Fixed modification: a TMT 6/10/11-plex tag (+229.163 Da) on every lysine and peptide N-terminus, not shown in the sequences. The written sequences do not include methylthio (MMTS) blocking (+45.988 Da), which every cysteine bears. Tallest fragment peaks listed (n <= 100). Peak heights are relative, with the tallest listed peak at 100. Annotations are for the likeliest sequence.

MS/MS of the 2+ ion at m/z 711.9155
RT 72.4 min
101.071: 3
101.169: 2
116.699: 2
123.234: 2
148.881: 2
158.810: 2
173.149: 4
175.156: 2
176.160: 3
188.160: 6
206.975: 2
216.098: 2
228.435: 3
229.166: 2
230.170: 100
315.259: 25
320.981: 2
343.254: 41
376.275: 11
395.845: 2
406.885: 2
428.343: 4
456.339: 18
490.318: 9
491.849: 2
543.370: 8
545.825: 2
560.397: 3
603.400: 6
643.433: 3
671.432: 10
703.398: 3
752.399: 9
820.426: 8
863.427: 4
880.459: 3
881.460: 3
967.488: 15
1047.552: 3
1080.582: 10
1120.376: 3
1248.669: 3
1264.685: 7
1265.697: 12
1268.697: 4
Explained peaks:
101.071 → imm Q
216.098 → SQ internal
230.170 → whole tag
315.259 → a1
343.254 → b1
376.275 → y1
428.343 → a2
456.339 → b2
490.318 → y2
543.370 → b3
603.400 → y3
643.433 → a4
671.432 → b4
703.398 → precursor-NH3++
752.399 → y4
820.426 → b5
863.427 → y5-NH3
880.459 → y5
881.460 → y5 iso1
967.488 → y6
1047.552 → b7
1080.582 → y7
Top hit: IISQCLNK (very high, 99%)
Chemical formula: C56[13C]8H113N13[15N]2O16S2
Share of listed intensity explained: 80%
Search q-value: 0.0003
From protein: NADH dehydrogenase [ubiquinone] iron-sulfur protein 2, mitochondrial (NDUFS2, G1T5J9)
Residues: 343-350
Organism: Oryctolagus cuniculus
Order taken from the database: none

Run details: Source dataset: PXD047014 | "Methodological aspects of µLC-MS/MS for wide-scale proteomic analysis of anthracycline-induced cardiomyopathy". Organism(s): Oryctolagus cuniculus. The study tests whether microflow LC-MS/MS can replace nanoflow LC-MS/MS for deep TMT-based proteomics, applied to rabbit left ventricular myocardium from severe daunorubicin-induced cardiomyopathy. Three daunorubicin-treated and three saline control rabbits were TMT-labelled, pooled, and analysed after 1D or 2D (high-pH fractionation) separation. Experimental condition: strain: New Zealand White; material: left ventricular myocardium; tmt channels: daunorubicin-treated and saline control, 3 animals each. The enzyme used for digestion was trypsin. The peptide ions were fragmented by HCD; the mass spectrometer was Q Exactive.